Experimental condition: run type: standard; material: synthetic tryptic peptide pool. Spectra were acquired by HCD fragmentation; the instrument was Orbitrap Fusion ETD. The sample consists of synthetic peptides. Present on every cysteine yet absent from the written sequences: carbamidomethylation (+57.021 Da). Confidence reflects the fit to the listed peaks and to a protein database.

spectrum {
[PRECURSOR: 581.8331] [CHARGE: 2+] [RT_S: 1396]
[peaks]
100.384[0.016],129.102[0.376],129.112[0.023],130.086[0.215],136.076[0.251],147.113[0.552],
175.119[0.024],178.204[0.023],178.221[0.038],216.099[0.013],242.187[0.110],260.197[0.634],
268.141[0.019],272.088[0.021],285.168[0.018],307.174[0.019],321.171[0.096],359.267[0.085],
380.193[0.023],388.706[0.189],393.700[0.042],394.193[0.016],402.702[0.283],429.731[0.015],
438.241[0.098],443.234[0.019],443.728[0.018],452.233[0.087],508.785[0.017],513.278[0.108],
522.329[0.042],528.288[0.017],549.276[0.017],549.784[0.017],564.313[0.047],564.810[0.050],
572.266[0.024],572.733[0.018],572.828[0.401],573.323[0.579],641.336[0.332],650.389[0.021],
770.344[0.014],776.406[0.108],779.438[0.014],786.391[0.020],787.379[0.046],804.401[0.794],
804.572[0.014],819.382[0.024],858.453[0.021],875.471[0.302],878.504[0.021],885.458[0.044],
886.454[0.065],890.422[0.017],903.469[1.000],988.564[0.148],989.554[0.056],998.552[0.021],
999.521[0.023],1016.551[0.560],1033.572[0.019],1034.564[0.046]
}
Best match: QRVEQYVLK
Assignment confidence: very high
Share of listed intensity explained: 90%
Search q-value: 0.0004
Observed mass: 1161.652 Da
Residues the ladder does not order: Q1-R2
Identified fragments: 129.102 -> y1-18, 129.112 -> Imm-R, 130.086 -> y1-17, 136.076 -> Imm-Y, 147.113 -> y1, 242.187 -> y2-18, 260.197 -> y2, 268.141 -> b2-17, 285.168 -> b2, 321.171 -> b5^2, 359.267 -> y3, 393.700 -> b6-18^2, 394.193 -> b6-17^2, 402.702 -> b6^2, 443.234 -> b7-18^2, 443.728 -> b7-17^2, 452.233 -> b7^2, 508.785 -> b8^2, 513.278 -> b4, 522.329 -> y4, 572.828 -> parent-18^2, 573.323 -> parent-17^2, 641.336 -> b5, 650.389 -> y5, 776.406 -> a6, 779.438 -> y6, 786.391 -> b6-18, 787.379 -> b6-17, 804.401 -> b6, 875.471 -> a7, 878.504 -> y7, 885.458 -> b7-18, 886.454 -> b7-17, 903.469 -> b7, 988.564 -> a8, 989.554 -> a8 isotope, 998.552 -> b8-18, 999.521 -> b8-17, 1016.551 -> b8